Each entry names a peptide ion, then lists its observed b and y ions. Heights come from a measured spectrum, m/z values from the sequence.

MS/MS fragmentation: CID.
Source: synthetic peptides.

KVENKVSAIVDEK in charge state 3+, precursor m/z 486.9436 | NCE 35
-----
147.113 <2> (y1),
228.171 <1> (b2),
245.629 <2> (y4++),
276.155 <64> (y2),
300.179 <2> (b5++),
302.171 <6> (y5++),
337.690 <2> (y6++),
349.713 <6> (b6++),
357.213 <3> (b3),
381.206 <4> (y7++),
391.182 <12> (y3),
393.229 <19> (b7++),
428.748 <32> (b8++),
430.740 <3> (y8++),
471.256 <30> (b4),
490.251 <4> (y4),
494.787 <3> (y9++),
534.824 <14> (b10++),
551.809 <2> (y10++),
592.338 <100> (b11++),
599.351 <17> (b5),
603.335 <35> (y5),
616.330 <6> (y11++),
656.859 <4> (b12++),
665.864 <3> (y12++),
674.372 <30> (y6),
698.420 <15> (b6),
761.404 <20> (y7),
785.452 <6> (b7),
856.489 <14> (b8),
860.472 <2> (y8),
969.573 <3> (b9)
-----

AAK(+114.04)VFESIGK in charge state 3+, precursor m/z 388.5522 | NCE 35
-----
143.081 <18> (b2),
147.113 <3> (y1),
193.113 <8> (b3++),
202.629 <10> (y4++),
204.134 <28> (y2),
242.648 <33> (b4++),
267.150 <7> (y5++),
316.182 <70> (b5++),
317.218 <21> (y3),
340.684 <68> (y6++),
380.703 <52> (b6++),
385.219 <3> (b3),
404.250 <93> (y4),
424.219 <10> (b7++),
480.761 <5> (b8++),
484.288 <37> (b4),
509.272 <2> (b9++),
511.287 <82> (y8++),
533.293 <100> (y5),
546.806 <10> (y9++),
631.356 <13> (b5),
680.361 <46> (y6),
760.399 <5> (b6),
779.430 <3> (y7),
847.431 <2> (b7)
-----

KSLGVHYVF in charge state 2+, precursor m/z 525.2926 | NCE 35
-----
166.086 <4> (y1),
265.155 <6> (y2),
311.687 <5> (b6++),
329.218 <2> (b3),
393.219 <28> (b7++),
442.753 <100> (b8++),
485.308 <10> (b5),
565.277 <10> (y4),
622.367 <16> (b6),
721.367 <2> (y6),
785.430 <16> (b7),
834.451 <2> (y7),
884.499 <7> (b8),
921.483 <9> (y8)
-----

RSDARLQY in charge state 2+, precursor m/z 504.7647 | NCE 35
-----
182.081 <13> (y1),
244.140 <3> (b2),
293.656 <13> (b5++),
310.140 <6> (y2),
350.198 <5> (b6++),
359.167 <62> (b3),
383.198 <3> (y6++),
414.228 <45> (b7++),
423.224 <100> (y3),
426.714 <1> (y7++),
430.204 <3> (b4),
579.325 <2> (y4),
586.306 <3> (b5),
650.362 <73> (y5),
699.390 <4> (b6),
765.389 <5> (y6),
827.448 <10> (b7),
852.421 <8> (y7)
-----

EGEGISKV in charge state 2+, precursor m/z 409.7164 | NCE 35
-----
118.086 <2> (y1),
187.071 <1> (b2),
246.181 <11> (y2),
316.114 <2> (b3),
316.684 <2> (y6++),
333.213 <100> (y3),
351.177 <3> (b7++),
446.297 <5> (y4),
486.219 <3> (b5),
503.319 <11> (y5),
632.361 <1> (y6),
701.346 <6> (b7)
-----

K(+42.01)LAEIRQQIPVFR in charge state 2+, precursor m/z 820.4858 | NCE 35
-----
284.197 <6> (b2),
322.187 <4> (y2),
355.234 <8> (b3),
421.256 <3> (y3),
441.264 <1> (b7++),
444.259 <1> (y7++),
484.277 <8> (b4),
505.293 <5> (b8++),
518.309 <57> (y4),
522.309 <4> (y8++),
561.835 <3> (b9++),
578.851 <100> (y9++),
597.361 <3> (b5),
610.362 <2> (b10++),
631.393 <17> (y5),
643.372 <3> (y10++),
659.896 <2> (b11++),
678.891 <8> (y11++),
733.430 <1> (b12++),
735.433 <5> (y12++),
753.462 <16> (b6),
759.451 <14> (y6),
881.520 <6> (b7),
887.510 <32> (y7),
1009.579 <20> (b8),
1122.663 <80> (b9),
1156.695 <1> (y9),
1318.784 <17> (b11),
1465.853 <31> (b12)
-----

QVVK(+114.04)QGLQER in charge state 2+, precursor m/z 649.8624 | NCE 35
-----
228.134 <6> (b2),
304.162 <22> (y2),
327.203 <9> (b3),
432.220 <45> (y3),
486.765 <95> (y7++),
536.299 <89> (y8++),
545.304 <11> (y4),
569.341 <11> (b4),
585.833 <7> (y9++),
602.326 <99> (y5),
697.399 <8> (b5),
730.384 <100> (y6),
754.421 <4> (b6),
867.505 <6> (b7),
972.522 <31> (y7),
995.563 <5> (b8),
1071.591 <25> (y8),
1124.606 <4> (b9)
-----

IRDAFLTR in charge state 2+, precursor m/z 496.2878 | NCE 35
-----
175.119 <29> (y1),
228.632 <3> (b4++),
268.663 <1> (y4++),
270.192 <21> (b2),
276.167 <9> (y2),
385.219 <46> (b3),
389.251 <13> (y3),
409.232 <5> (b7++),
439.746 <44> (y7++),
456.257 <10> (b4),
536.319 <18> (y4),
603.325 <22> (b5),
607.356 <71> (y5),
716.409 <49> (b6),
722.383 <100> (y6),
817.457 <29> (b7)
-----

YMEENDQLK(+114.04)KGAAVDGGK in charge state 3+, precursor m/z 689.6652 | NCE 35
-----
261.156 <12> (y3),
273.648 <1> (y6++),
295.111 <10> (b2),
376.183 <10> (y4),
401.725 <5> (y9++),
424.154 <6> (b3),
475.251 <9> (y5),
522.793 <8> (y10++),
546.288 <9> (y6),
553.196 <5> (b4),
579.336 <11> (y11++),
617.325 <8> (y7),
633.277 <15> (b9++),
643.365 <15> (y12++),
667.239 <17> (b5),
674.347 <26> (y8),
697.324 <2> (b10++),
700.878 <6> (y13++),
725.835 <3> (b11++),
757.900 <23> (y14++),
761.354 <6> (b12++),
782.266 <5> (b6),
796.872 <4> (b13++),
802.442 <5> (y9),
822.421 <26> (y15++),
846.406 <10> (b14++),
886.942 <100> (y16++),
903.920 <16> (b15++),
910.325 <1> (b7),
932.431 <4> (b16++),
952.463 <16> (y17++),
960.941 <6> (b17++),
1023.409 <2> (b8),
1265.547 <5> (b9)
-----

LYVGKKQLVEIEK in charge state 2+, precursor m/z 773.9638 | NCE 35
-----
276.155 <8> (y2),
277.155 <22> (b2),
376.223 <6> (b3),
389.239 <17> (y3),
433.245 <5> (b4),
493.798 <3> (y8++),
515.326 <2> (b9++),
518.282 <24> (y4),
557.845 <6> (y9++),
561.340 <8> (b5),
579.848 <5> (b10++),
586.356 <21> (y10++),
617.350 <18> (y5),
635.890 <100> (y11++),
689.434 <12> (b6),
700.911 <31> (b12++),
717.422 <29> (y12++),
730.435 <20> (y6),
817.493 <9> (b7),
858.493 <34> (y7),
930.577 <15> (b8),
986.588 <67> (y8),
1029.646 <35> (b9),
1114.683 <11> (y9),
1158.688 <29> (b10),
1171.704 <43> (y10),
1270.773 <18> (y11),
1271.772 <32> (b11),
1400.815 <8> (b12)
-----